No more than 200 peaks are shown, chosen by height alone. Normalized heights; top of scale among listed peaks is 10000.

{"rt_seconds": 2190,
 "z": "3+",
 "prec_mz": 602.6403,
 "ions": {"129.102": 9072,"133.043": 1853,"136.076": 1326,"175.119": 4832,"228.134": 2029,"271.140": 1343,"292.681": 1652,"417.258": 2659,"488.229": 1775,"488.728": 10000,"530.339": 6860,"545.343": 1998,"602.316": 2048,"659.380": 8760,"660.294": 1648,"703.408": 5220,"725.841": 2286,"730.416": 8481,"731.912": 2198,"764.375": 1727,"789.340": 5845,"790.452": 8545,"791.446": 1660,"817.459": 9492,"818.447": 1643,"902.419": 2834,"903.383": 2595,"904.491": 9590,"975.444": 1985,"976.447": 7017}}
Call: LKEEC[+57.0215]ELSSAELK[+114.0429]R
Match confidence: 98%
Other candidates: nothing close
PTMs: carbamidomethylation on C5 and a diglycine remnant of ubiquitin on K13 | Formula: C74H128N22O28S | Bond coverage: 9 of 13 | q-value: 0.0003 | Source protein: Caspase recruitment domain-containing protein 9 (Card9, A2AIV8) | Location: 164-177 | Species: Mus musculus | Neutral mass: 1804.899 Da
Peak annotations:
175.119	y1 +R
417.258	y2 +K[+114.0429]
530.339	y3 +L
659.380	y4 +E
730.416	y5 +A
817.459	y6 +S
904.491	y7 +S
660.294	b5
789.340	b6 +E
902.419	b7 +L
133.043	immonium C(cam)

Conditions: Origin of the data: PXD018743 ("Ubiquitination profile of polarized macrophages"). The sample material stems from Mus musculus. The study profiles protein ubiquitination in mouse macrophages polarized by different stimuli. Macrophages treated with PBS (control), LPS (pro-inflammatory) or IL-4 (alternative stimulation) were subjected to ubiquitin-remnant (K-ε-GG) peptide enrichment and label-free LC-MS/MS, one run per condition. The sample: material: macrophages; treatment: interleukin-4; extract: K-ε-GG ubiquitin remnant peptide enrichment. Protease used: trypsin. Spectra were acquired by HCD fragmentation; the instrument was Q Exactive.